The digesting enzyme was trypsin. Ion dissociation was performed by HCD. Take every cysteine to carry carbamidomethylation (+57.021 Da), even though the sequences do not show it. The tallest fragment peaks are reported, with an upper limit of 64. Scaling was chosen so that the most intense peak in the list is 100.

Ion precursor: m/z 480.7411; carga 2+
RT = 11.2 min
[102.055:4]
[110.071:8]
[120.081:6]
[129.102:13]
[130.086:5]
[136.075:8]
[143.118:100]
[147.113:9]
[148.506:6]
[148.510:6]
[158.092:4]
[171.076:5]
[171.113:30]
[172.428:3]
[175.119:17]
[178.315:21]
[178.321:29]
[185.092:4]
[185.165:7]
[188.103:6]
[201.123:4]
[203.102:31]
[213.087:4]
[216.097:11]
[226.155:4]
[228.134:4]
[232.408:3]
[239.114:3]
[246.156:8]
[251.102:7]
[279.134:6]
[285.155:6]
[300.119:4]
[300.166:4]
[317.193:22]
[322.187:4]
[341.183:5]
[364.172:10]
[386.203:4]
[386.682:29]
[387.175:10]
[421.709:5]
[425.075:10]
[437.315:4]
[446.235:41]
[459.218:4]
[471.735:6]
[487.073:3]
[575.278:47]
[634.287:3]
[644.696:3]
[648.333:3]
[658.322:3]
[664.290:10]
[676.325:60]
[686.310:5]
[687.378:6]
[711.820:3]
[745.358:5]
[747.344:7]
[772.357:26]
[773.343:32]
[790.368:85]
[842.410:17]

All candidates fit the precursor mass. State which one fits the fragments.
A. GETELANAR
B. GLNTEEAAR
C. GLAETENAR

Choice B (GLNTEEAAR). Matched b and y fragment ions: 2 for A, 10 for B and 4 for C.

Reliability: confident
Fragment ions: 143.118 [a2], 790.368 [y7], 676.325 [y6], 575.278 [y5], 446.235 [y4], 773.343 [y7-NH3], 171.113 [b2], 386.682 [y7-H2O++], 772.357 [y7-H2O], 317.193 [y3], 175.119 [y1], 216.097 [internal-NT], 387.175 [y7-NH3++], 246.156 [y2], 188.103 [internal-NT-CO], 285.155 [b3], 279.134 [y5-H2O++], 471.735 [parent-H2O++], 158.092 [y1-NH3], 300.166 [y3-NH3], 228.134 [internal-LN], 386.203 [b4], 102.055 [immonium E]